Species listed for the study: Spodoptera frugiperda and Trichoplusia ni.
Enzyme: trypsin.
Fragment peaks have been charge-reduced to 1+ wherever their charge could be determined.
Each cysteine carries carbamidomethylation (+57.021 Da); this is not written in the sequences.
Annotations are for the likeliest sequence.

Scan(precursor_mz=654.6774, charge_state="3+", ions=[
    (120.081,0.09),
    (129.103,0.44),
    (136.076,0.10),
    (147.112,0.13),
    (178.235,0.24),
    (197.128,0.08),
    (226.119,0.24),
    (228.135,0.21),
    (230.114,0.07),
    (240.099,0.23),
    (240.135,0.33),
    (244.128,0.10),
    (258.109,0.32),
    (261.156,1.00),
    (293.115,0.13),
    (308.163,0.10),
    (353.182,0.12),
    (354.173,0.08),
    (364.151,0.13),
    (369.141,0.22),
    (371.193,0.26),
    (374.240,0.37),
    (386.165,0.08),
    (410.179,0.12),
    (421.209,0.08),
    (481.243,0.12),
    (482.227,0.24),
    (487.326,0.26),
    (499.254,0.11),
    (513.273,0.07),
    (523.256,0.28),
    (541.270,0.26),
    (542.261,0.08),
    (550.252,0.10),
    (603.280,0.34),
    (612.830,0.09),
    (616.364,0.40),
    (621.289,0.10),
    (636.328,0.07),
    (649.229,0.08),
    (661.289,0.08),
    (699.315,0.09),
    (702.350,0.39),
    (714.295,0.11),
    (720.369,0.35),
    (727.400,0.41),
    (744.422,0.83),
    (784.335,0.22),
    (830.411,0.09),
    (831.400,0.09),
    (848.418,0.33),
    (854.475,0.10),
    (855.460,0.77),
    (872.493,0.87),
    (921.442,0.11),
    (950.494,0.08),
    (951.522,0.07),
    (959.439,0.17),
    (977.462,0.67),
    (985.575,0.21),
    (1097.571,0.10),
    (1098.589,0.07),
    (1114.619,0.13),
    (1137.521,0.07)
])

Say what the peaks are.
y1 at 147.11; y2 at 261.16; y3 at 374.24; y4 at 487.33; y5 at 616.36; y6 at 744.42; y7 at 872.49; y8 at 985.58; y9 at 1114.62; b3 at 421.21; b4 at 550.25; b5 at 621.29; b6 at 720.37; b7 at 848.42; b8 at 977.46; y1-18 at 129.10; y2-17 at 244.13; y6-17 at 727.40; y7-18 at 854.48; y7-17 at 855.46; y9-17 at 1097.57; y10-18^2 at 612.83; b2-18 at 240.14; b5-18 at 603.28; b6-18 at 702.35; b7-18 at 830.41; b7-17 at 831.40; b8-18 at 959.44; internal VQ at 228.14; internal QE-28 at 230.11; internal QE-18 at 240.10; internal QE at 258.11; internal YE at 293.12; internal QEL-18 at 353.18; internal YEA at 364.15; internal QEL at 371.19; internal QQE at 386.17; internal QELQ at 499.25; imm(Y) at 136.08

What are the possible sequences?
EKYEAVQELQQELINK [almost certain]

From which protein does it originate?
Citron Rho-interacting kinase-like (LOC113508205, A0A7E5X1D0, Trichoplusia ni), residues 312 to 327.

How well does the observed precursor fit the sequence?
The calculated m/z is 654.6775, so the error is -0.1 ppm.